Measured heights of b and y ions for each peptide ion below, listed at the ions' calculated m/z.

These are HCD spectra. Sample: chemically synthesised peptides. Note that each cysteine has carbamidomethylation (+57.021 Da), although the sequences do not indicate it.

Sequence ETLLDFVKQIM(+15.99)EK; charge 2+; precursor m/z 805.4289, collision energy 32
147.113	211	y1
231.098	455	b2
276.155	289	y2
344.182	733	b3
423.191	455	y3
457.266	122	b4
519.786	166	y8^2
536.275	289	y4
572.293	244	b5
577.300	233	y9^2
633.842	477	y10^2
664.333	444	y5
690.384	488	y11^2
719.361	122	b6
740.908	255	y12^2
792.428	877	y6
818.429	122	b7
891.497	522	y7
1038.565	566	y8
1074.583	155	b9
1153.592	999	y9
1187.667	189	b10
1266.676	488	y10
1379.760	78	y11

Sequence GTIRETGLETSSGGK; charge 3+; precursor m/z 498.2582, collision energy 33
131.081	100	y3^2
147.113	140	y1
159.076	100	b2
204.134	180	y2
218.114	30	y5^2
261.156	320	y3
268.637	50	y6^2
329.680	10	b6^2
348.188	420	y4
358.190	20	b7^2
389.701	10	y8^2
414.732	40	b8^2
428.262	80	b4
435.220	509	y5
479.254	10	b9^2
529.777	10	b10^2
533.257	20	y11^2
536.267	879	y6
557.304	100	b5
611.307	90	y12^2
658.352	130	b6
665.310	649	y7
667.849	220	y13^2
715.373	999	b7
778.394	40	y8
828.457	430	b8
835.416	40	y9
936.463	10	y10
957.500	140	b9

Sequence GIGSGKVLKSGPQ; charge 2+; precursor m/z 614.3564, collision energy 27
171.113	166	b2
244.129	333	y2
500.793	166	y10^2
516.278	333	y5
529.304	999	y11^2
599.351	333	b7
629.362	500	y6
712.435	333	b8
728.430	500	y7
913.547	166	y9
1057.600	333	y11

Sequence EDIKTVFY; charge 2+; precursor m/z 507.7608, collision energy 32
182.081	999	y1
245.077	120	b2
329.150	280	y2
358.161	30	b3
486.256	50	b4
587.304	80	b5
657.361	90	y5
686.372	110	b6
770.445	70	y6
833.440	40	b7
885.472	20	y7

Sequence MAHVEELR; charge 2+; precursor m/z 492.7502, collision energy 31
175.119	60	y1
203.085	20	b2
288.203	210	y2
340.144	260	b3
391.711	999	y6^2
417.246	50	y3
427.230	200	y7^2
439.212	30	b4
546.288	290	y4
568.255	10	b5
645.357	380	y5
697.297	20	b6
782.416	100	y6
853.453	50	y7

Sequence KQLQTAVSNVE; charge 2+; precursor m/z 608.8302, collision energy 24
148.060	310	y1
247.129	450	y2
257.161	20	b2
335.698	60	b6^2
361.172	60	y3
370.245	80	b3
385.232	230	b7^2
428.748	70	b8^2
448.204	260	y4
485.769	370	b9^2
498.303	120	b4
535.304	999	b10^2
547.272	60	y5
599.351	100	b5
618.309	40	y6
670.388	230	b6
719.357	50	y7
769.457	769	b7
847.416	20	y8
856.489	180	b8
960.500	10	y9
970.532	859	b9
1069.600	250	b10

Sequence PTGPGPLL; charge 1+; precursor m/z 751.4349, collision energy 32
199.108	40	b2
256.129	60	b3
342.239	440	y3
353.182	30	b4
399.260	140	y4
410.203	120	b5
496.313	999	y5
507.256	40	b6
553.334	599	y6
620.340	390	b7
654.382	140	y7

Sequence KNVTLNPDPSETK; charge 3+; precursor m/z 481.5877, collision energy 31
147.113	50	y1
243.145	20	b2
248.160	130	y2
281.148	90	y5^2
342.214	70	b3
377.203	30	y3
387.187	220	y7^2
443.261	170	b4
444.209	20	y8^2
464.235	80	y4
556.345	280	b5
561.288	999	y5
670.388	190	b6
676.315	90	y6
773.368	210	y7
882.468	10	b8

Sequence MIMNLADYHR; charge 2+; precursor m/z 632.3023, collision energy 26
175.119	132	y1
245.132	584	b2
312.178	57	y2
376.172	75	b3
444.720	75	y7^2
475.241	189	y3
490.215	170	b4
510.240	622	y8^2
566.782	170	y9^2
590.268	264	y4
603.299	75	b5
661.305	698	y5
774.389	320	y6
888.432	547	y7
1019.473	999	y8